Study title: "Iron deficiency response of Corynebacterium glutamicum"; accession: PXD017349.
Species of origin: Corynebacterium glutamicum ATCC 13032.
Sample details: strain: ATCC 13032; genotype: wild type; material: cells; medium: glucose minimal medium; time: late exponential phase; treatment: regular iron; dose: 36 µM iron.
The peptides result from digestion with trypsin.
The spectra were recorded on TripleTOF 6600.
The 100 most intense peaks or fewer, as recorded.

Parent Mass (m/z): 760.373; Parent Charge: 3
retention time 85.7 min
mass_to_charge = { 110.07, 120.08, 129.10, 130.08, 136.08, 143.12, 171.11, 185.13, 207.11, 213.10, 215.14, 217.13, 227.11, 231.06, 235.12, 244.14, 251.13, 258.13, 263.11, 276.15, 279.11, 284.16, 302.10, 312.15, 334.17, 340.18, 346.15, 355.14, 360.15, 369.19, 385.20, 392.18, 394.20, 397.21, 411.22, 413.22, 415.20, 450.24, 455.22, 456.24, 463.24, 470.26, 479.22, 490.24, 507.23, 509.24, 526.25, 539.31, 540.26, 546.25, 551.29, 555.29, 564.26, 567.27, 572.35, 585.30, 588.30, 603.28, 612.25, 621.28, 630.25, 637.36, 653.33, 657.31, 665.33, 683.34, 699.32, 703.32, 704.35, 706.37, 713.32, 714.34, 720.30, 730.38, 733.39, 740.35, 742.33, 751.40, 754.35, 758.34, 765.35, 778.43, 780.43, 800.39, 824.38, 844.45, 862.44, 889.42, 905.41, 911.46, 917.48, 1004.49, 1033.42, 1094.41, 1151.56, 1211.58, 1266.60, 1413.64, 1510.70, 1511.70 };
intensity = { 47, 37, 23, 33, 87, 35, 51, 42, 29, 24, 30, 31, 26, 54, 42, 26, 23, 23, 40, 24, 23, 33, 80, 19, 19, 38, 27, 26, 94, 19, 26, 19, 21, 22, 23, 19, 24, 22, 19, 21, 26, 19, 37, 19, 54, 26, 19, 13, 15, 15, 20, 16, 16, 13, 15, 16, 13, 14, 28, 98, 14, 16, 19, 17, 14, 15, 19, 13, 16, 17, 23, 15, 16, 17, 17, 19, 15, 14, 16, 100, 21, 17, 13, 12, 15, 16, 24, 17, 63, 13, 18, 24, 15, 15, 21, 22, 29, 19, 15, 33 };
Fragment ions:
ion	m/z
imm(H)	110.07
imm(F)	120.08
a(2)	143.12
b(2)	171.11
y(2)	276.15
internal ADD	302.10
y(3)-NH3	346.15
internal PFD	360.15
internal DALP	397.21
b(5)	470.26
internal FDFV	509.24
y(6)-H2O	546.25
y(6)	564.26
y(11)-H2O 2+	567.27
y(7)-H2O	603.28
y(7)	621.28
y(8)-H2O	740.35
b(8)-H2O	751.40
y(8)	758.34
y(9)	905.41
y(10)	1004.49
y(11)	1151.56
y(12)	1266.60
y(13)	1413.64
y(14)	1510.70
Peptide call: LGLADDALPFDFVFHGGSGSEK [secure]
Chemical formula: C104H151N25O33 | Calculated monoisotopic mass: 2278.0906 Da | Intensity explained: 35% | Cleavages seen: 12 of 21 | Source protein: Fructose-bisphosphate aldolase (fba, P19537) | Residues: 238-259 | Taxon: Corynebacterium glutamicum | Observed mass: 2278.097 Da